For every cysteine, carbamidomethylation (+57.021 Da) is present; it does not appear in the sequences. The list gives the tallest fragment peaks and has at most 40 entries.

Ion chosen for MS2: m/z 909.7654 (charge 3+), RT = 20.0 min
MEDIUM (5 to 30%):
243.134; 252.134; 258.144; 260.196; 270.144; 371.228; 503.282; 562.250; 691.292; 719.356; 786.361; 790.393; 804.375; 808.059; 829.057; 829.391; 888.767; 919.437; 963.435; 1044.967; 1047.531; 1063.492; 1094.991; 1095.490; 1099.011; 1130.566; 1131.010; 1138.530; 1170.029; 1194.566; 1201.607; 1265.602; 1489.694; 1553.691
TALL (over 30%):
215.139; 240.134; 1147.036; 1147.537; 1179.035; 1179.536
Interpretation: LEKPATYEEICQAM(ox)KEASENELK
Estimated confidence: 99%
Modifications: oxidation on M14
Explained intensity: 80%
Cleavages seen: 13 of 22
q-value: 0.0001
Explained peaks: 1179.54 = y20^2 isotope, 1147.54 = y20-CH4SO^2 isotope, 1179.04 = y20^2, 1147.04 = y20-CH4SO^2, 215.14 = a2, 829.39 = y21^3 isotope, 260.20 = y2, 243.13 = b2, 691.29 = internal-PATYEE, 790.39 = y7, 919.44 = y8, 829.06 = y21^3, 270.14 = internal-PAT, 719.36 = y6, 503.28 = y4, 1047.53 = y9, 1095.49 = y18^2 isotope, 371.23 = b3, 1553.69 = y13, 562.25 = internal-PATYE, 1201.61 = y11-CH4SO, 1170.03 = b20^2, 252.13 = internal-PAT-H2O, 1094.99 = y18^2, 786.36 = y20^3, 1489.69 = y13-CH4SO, 1194.57 = y10, 1130.57 = y10-CH4SO, 1265.60 = y11

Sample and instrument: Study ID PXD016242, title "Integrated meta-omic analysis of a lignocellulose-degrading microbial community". Conditions of this sample: organism: SEM1b microbial consortium (Ruminiclostridium thermocellum, Coprothermobacter proteolyticus, Methanothermobacter thermautotrophicus and others); material: cells from culture; medium: spruce cellulose medium; time: 13 h. Cleavage enzyme: trypsin. Fragmentation was carried out by HCD, with Q Exactive as the instrument.